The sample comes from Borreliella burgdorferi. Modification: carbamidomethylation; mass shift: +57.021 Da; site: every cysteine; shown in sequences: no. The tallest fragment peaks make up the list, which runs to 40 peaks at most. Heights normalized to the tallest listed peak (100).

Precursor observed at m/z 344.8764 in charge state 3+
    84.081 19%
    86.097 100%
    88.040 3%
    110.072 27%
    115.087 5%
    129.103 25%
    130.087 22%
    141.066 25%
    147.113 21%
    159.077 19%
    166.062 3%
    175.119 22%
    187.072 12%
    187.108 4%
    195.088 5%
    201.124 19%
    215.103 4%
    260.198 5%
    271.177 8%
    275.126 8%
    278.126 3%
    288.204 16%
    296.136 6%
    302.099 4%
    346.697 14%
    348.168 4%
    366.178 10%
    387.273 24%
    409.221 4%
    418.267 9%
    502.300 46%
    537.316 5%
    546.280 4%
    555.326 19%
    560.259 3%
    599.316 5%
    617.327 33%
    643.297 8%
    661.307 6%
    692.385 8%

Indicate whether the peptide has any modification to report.
Yes - oxidation on M3.

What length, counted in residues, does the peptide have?
It contains 9 residues.

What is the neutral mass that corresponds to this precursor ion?
The expression (m/z − 1.00728) × 3 evaluates to 1031.607 Da.

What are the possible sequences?
SLM[Oxidation]KGLVLR
Assignment confidence: 90%

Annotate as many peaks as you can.
175.12 (y1); 288.20 (y2); 387.27 (y3); 201.12 (b2); 271.18 (y2-NH3); 84.08 (imm K-NH3); 86.10 (imm L/I)

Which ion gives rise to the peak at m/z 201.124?
m/z 201.124 is assigned as b2, that is, the first 2 residues (SL), charge 1+.

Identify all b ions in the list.
b2.

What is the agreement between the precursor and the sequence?
That is an error of -8.5 ppm, since the calculated m/z is 344.8793.

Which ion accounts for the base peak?
Peak m/z 86.097 -> imm L/I: the immonium ion of leucine or isoleucine.